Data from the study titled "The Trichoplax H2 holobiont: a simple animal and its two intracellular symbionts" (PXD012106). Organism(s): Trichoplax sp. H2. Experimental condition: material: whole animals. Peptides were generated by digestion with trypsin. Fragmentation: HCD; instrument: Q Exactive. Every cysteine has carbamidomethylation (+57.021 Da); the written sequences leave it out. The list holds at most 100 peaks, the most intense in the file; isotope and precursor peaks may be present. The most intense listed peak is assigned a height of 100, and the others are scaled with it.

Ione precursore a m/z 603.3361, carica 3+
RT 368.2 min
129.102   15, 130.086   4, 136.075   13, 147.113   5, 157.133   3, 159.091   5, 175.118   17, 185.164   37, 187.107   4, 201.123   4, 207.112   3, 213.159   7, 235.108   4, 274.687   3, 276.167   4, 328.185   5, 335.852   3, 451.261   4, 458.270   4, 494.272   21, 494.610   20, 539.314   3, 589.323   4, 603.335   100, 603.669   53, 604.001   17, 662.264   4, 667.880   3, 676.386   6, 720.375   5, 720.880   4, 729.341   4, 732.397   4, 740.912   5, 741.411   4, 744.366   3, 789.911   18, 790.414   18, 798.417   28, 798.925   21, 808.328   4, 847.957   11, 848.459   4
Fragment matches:
* 175.118 = y1 +R
* 458.270 = y4 +PSV
* 676.386 = y12^2+
* 740.912 = y13^2+ +E
* 494.272 = y13^3+
* 798.417 = y14^2+ +D
* 847.957 = y15^2+ +V
* 213.159 = b2 +IV
* 328.185 = b3 +D
* 539.314 = y10-17^2+
* 732.397 = y13-17^2+
* 789.911 = y14-17^2+
* 185.164 = a2
* 603.335 = parent^3+
* 187.107 = SV internal
* 159.091 = immonium W
* 494.610 = y13^3+ isotope
* 603.669 = parent^3+ isotope
* 604.001 = parent^3+ 2nd isotope
* 741.411 = y13^2+ isotope
* 790.414 = y14-17^2+ isotope
* 798.925 = y14^2+ isotope
* 848.459 = y15^2+ isotope
What it could be:
#1 IVDEWAGLRPGRPSVR (highly likely, 90%)
PTMs: none; Molecular formula: C80H130N26O22; Monoisotopic mass: 1806.9853 Da; Precursor error: +0.6 ppm; Matched intensity: 81%; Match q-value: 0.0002